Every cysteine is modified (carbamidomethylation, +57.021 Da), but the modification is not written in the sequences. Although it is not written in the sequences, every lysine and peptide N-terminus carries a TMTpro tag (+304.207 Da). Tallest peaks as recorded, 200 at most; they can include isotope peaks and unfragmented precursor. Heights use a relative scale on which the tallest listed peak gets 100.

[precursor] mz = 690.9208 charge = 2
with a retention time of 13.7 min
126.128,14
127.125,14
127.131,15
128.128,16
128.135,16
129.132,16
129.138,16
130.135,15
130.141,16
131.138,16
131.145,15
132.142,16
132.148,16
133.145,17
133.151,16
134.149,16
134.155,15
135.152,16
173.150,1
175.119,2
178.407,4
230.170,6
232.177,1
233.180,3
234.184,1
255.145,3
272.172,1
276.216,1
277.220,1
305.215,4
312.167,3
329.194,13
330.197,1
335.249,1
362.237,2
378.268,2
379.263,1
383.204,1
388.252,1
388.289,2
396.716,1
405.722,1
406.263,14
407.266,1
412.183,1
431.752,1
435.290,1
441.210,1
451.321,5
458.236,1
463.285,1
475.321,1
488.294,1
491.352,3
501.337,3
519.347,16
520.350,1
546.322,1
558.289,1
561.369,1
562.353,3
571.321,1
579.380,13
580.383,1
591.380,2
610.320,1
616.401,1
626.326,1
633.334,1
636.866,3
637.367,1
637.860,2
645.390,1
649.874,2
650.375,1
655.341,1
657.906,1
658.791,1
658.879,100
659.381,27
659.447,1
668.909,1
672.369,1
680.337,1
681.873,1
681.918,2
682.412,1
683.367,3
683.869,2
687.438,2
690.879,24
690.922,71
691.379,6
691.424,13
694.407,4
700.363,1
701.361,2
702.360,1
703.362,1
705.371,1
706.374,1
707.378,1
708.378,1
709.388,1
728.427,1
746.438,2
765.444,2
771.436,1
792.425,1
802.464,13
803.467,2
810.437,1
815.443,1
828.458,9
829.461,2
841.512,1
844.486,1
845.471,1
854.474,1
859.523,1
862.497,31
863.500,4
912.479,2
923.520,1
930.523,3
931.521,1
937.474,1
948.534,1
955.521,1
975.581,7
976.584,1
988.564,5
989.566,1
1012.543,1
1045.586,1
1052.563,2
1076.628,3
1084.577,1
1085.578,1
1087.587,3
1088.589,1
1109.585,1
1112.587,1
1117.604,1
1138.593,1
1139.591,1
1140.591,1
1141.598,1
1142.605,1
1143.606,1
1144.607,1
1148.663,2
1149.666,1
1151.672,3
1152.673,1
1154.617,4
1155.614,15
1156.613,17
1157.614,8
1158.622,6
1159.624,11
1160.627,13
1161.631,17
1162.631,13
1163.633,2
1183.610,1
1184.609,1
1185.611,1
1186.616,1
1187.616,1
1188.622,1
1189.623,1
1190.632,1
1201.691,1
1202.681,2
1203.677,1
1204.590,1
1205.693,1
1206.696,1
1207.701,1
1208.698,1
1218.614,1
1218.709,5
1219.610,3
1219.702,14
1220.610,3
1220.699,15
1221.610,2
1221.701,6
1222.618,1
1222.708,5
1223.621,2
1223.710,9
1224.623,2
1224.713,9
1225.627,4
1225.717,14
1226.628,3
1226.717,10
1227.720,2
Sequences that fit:
1. TLPADQK - 99%
Modified residues: only the fixed ones; Calculated monoisotopic mass: 1379.8270 Da; Mass error: +0.1 ppm; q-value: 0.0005; Source protein: Alpha-ketoglutarate-dependent dioxygenase FTO (FTO, Q9C0B1); Residues whose order the peaks leave open: none
Assigned peaks: 451.321 -> y1 +K, 579.380 -> y2 +Q, 694.407 -> y3 +D, 765.444 -> y4 +A, 862.497 -> y5 +P, 431.752 -> y5^2+, 975.581 -> y6 +L, 488.294 -> y6^2+, 406.263 -> b1 +T, 519.347 -> b2 +L, 616.401 -> b3 +P, 687.438 -> b4 +A, 802.464 -> b5 +D, 930.523 -> b6 +Q, 561.369 -> y2-H2O, 562.353 -> y2-NH3, 844.486 -> y5-H2O, 845.471 -> y5-NH3, 501.337 -> b2-H2O, 378.268 -> a1, 491.352 -> a2, 659.447 -> a4, 681.918 -> precursor-H2O^2+, 690.922 -> precursor^2+, 412.183 -> PADQ internal, 305.215 -> cleaved tag, 126.128 -> reporter, 127.125 -> reporter, 127.131 -> reporter, 128.128 -> reporter, 128.135 -> reporter, 129.132 -> reporter, 129.138 -> reporter, 130.135 -> reporter, 130.141 -> reporter, 131.138 -> reporter, 131.145 -> reporter, 132.142 -> reporter, 132.148 -> reporter, 133.145 -> reporter, 133.151 -> reporter, 134.149 -> reporter, 134.155 -> reporter, 135.152 -> reporter, 407.266 -> b1 13C, 520.350 -> b2 13C, 580.383 -> y2 13C, 691.424 -> precursor^2+ 13C, 803.467 -> b5 13C, 863.500 -> y5 13C, 931.521 -> b6 13C, 976.584 -> y6 13C

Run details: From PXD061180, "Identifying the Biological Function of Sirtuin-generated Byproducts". Organism: Homo sapiens. Sample conditions: strain: HCT116; material: cell lysate; extract: soluble fraction after 48-58 °C heat gradient; multiplexed treatments: water control, O-acetyl-ADP-ribose, ADP-ribose, nicotinamide, NAD, AMP (1 mM each). Enzyme used for proteolysis: trypsin. The instrument was Orbitrap Fusion Lumos, and the fragmentation method was HCD.